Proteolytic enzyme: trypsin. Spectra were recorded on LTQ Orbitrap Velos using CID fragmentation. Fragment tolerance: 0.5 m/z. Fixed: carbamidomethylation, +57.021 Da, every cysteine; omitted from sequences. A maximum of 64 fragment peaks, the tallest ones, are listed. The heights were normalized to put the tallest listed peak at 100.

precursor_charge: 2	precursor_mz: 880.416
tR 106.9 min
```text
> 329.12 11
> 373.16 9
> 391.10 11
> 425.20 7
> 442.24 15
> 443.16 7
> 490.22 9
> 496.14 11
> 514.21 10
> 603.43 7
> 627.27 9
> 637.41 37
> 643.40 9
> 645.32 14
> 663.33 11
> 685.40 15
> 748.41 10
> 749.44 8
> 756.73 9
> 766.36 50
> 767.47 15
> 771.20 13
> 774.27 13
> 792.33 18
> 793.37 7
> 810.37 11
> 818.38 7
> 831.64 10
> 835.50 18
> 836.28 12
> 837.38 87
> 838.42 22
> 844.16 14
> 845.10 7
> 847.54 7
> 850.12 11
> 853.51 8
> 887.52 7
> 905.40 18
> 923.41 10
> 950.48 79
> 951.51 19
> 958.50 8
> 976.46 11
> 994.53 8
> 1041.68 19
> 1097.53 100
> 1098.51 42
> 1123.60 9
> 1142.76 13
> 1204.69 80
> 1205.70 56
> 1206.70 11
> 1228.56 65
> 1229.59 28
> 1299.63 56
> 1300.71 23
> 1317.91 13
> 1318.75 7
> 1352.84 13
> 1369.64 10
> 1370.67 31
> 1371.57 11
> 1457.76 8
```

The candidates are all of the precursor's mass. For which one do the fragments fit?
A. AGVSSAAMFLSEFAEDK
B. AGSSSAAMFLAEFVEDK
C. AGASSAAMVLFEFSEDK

Answer: B
How many b and y ions match? 4 for A, 19 for B and 3 for C.

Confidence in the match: firm
Fragment matches:
373.16: y3-H2O+ or b5-NH3+
391.10: y3+
490.22: y4+
514.21: b7-H2O+
637.41: y5+
645.32: b8-H2O+
663.33: b8+
748.41: y6-H2O+
766.36: y6+
767.47: y6+ iso1
792.33: b9-H2O+
793.37: b9-H2O+ iso1
810.37: b9+
837.38: y7+
838.42: y7+ iso1
905.40: b10-H2O+
923.41: b10+
950.48: y8+
951.51: y8+ iso1
976.46: b11-H2O+
994.53: b11+
1097.53: y9+
1098.51: y9+ iso1
1123.60: b12+
1228.56: y10+
1229.59: y10+ iso1
1299.63: y11+
1300.71: y11+ iso1
1369.64: b14+
1370.67: y12+
1371.57: y12+ iso1
1457.76: y13+